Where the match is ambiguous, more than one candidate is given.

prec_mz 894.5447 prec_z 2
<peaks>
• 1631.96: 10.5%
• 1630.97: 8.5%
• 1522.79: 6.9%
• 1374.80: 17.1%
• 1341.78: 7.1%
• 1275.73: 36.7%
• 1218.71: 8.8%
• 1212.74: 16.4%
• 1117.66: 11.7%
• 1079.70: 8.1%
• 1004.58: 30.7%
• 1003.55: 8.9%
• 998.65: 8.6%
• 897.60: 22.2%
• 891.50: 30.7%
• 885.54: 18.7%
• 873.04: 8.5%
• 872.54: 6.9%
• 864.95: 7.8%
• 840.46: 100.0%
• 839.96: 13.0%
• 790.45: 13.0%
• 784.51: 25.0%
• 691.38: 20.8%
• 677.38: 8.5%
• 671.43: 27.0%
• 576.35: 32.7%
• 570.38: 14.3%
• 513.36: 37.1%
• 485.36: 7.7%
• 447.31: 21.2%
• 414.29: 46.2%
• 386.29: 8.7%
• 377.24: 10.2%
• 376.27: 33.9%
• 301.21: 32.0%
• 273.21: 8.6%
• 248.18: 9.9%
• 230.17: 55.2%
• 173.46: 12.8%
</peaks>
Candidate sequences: {"[+229.1629]-ALVGTILTVDEAK[+229.1629]": 0.99}
Modifications: a TMT 6/10/11-plex tag on the N-terminus and a TMT 6/10/11-plex tag on K13 | Molecular formula: C75[13C]8H144N16[15N]2O24 | Monoisotopic mass: 1787.0810 Da | Precursor mass error: -3.4 ppm | Bonds covered: 12 of 12 | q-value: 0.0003 | Neutral mass: 1787.075 Da | Order taken from the database: none
Identified fragments:
* 376.27 = y1
* 447.31 = y2
* 576.35 = y3
* 691.38 = y4
* 790.45 = y5
* 891.50 = y6
* 1004.58 = y7
* 1117.66 = y8
* 1218.71 = y9
* 1275.73 = y10
* 1374.80 = y11
* 301.21 = b1
* 414.29 = b2
* 513.36 = b3
* 570.38 = b4
* 671.43 = b5
* 784.51 = b6
* 897.60 = b7
* 998.65 = b8
* 1212.74 = b10
* 1341.78 = b11
* 1079.70 = b9-18
* 273.21 = a1
* 386.29 = a2
* 485.36 = a3
* 885.54 = parent-18(2+)
* 230.17 = whole tag

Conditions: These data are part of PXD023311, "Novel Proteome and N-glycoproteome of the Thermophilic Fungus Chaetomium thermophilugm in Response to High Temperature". The biological source of the sample is Thermochaetoides thermophila. The sample: strain: CGMCC 3.17990; material: mycelium; medium: CCM medium; time: 3 days growth; temperature: 30, 50 and 55 °C mixed in one TMT set; fraction: 8. Enzymatic digestion was performed using trypsin. Data were collected with HCD fragmentation on Q Exactive Plus.